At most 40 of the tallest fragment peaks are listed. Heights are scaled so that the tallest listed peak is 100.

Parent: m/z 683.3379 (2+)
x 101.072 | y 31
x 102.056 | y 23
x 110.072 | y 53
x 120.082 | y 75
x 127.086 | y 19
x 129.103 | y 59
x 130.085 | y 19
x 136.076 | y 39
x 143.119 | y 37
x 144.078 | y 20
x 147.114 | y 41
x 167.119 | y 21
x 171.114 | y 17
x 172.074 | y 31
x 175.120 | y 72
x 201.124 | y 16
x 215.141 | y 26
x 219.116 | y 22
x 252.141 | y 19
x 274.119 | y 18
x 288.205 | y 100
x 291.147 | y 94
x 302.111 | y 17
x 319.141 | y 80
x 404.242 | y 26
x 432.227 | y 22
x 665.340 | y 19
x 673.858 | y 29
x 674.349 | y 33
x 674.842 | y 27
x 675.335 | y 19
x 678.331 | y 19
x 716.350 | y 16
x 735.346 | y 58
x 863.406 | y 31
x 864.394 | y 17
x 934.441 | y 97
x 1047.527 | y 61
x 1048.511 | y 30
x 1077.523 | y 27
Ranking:
1. [Carbamidomethyl]-NFIAQGPYENR [leaning]
Ions assigned:
imm(Q) 101.072
imm(E) 102.056
imm(F) 120.082
imm(Y) 136.076
a1 144.078
b1 172.074
y1 175.120
a2 291.147
b2 319.141
b3 432.227
y5 678.331
y6 735.346
y7 863.406
y8 934.441
y9 1047.527

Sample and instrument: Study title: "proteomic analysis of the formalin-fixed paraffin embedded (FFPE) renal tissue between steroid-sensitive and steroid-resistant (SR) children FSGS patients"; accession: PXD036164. The biological source of the sample is Homo sapiens. The peptides come from proteins digested with trypsin. Fragmentation: HCD; instrument: Q Exactive HF.